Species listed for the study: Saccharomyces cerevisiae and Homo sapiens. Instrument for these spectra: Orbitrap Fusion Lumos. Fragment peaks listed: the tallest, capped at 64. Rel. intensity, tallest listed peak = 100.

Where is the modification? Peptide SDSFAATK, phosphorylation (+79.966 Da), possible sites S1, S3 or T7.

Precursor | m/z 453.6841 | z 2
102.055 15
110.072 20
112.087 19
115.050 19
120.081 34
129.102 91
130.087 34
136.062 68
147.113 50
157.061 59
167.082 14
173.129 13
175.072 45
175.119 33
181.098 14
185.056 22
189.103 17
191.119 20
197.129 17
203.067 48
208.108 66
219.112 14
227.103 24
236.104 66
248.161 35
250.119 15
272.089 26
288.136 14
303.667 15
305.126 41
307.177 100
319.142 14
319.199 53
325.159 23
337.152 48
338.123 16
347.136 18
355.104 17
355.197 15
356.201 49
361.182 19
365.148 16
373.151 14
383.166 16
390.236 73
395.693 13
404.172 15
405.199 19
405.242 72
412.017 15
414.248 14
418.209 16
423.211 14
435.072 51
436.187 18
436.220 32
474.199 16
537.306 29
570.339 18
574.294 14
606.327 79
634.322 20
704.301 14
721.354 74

The position is S3, as in SDS(ph)FAATK. S3 accounts for b2 at 203.067 and y6 at 704.301, which S1 cannot do. S3, not T7, is consistent with y2 at 248.161, y3 at 319.199 and y4 at 390.236.

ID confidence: near certain, 99%
Identified fragments: 129.102: y1-H2O, 606.327: y6-H3PO4, 721.354: y7-H3PO4, 390.236: y4, 319.199: y3, 147.113: y1, 203.067: b2, 175.072: a2, 248.161: y2, 120.081: immonium F, 130.087: y1-NH3, 537.306: y5, 272.089: b3-H3PO4, 185.056: b2-H2O, 361.182: y7-H3PO4++, 303.667: y6-H3PO4++, 704.301: y6